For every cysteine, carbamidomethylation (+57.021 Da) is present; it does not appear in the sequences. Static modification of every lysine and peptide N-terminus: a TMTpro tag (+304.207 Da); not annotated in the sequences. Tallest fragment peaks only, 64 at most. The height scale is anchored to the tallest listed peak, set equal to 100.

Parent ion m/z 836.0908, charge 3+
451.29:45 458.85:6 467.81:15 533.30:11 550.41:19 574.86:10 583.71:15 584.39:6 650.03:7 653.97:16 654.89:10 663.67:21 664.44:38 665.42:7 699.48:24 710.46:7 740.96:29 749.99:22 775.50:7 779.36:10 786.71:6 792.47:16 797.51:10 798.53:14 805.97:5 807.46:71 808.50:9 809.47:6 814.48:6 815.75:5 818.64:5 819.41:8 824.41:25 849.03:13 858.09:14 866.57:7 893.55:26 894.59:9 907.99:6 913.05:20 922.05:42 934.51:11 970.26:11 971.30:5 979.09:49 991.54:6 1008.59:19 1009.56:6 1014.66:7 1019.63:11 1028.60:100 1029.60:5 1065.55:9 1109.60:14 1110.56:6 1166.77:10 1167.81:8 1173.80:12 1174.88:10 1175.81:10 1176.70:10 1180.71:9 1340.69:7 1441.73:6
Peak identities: 451.29 y1, 550.41 y2, 664.44 y3, 792.47 y4, 893.55 y5, 1008.59 y6, 1109.60 y7, 1180.71 y8, 1340.69 y9, 1441.73 y10, 710.46 b3, 797.51 b4, 934.51 b5, 467.81 b5²⁺, 1065.55 b6, 583.71 b7²⁺, 663.67 b8²⁺, 699.48 b9²⁺, 749.99 b10²⁺, 807.46 b11²⁺, 858.09 b12²⁺, 922.05 b13²⁺, 979.09 b14²⁺, 1028.60 b15²⁺, 775.50 y4-NH3, 991.54 y6-NH3, 779.36 b4-H2O, 740.96 b10-H2O²⁺, 798.53 b11-H2O²⁺, 849.03 b12-H2O²⁺, 913.05 b13-H2O²⁺, 1019.63 b15-H2O²⁺, 533.30 b6²⁺ or y2-NH3, 665.42 y3 M+1, 894.59 y5 M+1, 1009.56 y6 M+1, 1110.56 y7 M+1
Best candidate: EIYSHMTCATDTQNVK (confidence 99%)
Modified residues: only the fixed ones; Chemical formula: C94[13C]14H174N24[15N]4O35S2; Intensity explained: 77%; Bond coverage: 13 of 15; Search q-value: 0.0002; Measured neutral mass: 2505.251 Da; Order not fixed by the main ion series: E1-Y3

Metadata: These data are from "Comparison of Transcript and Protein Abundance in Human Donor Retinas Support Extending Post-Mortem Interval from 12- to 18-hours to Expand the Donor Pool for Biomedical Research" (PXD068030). The sample analysed here came from Homo sapiens. Enzyme: trypsin. Setup: Orbitrap Eclipse, CID. The fragment scans are low resolution (about ±0.5 m/z).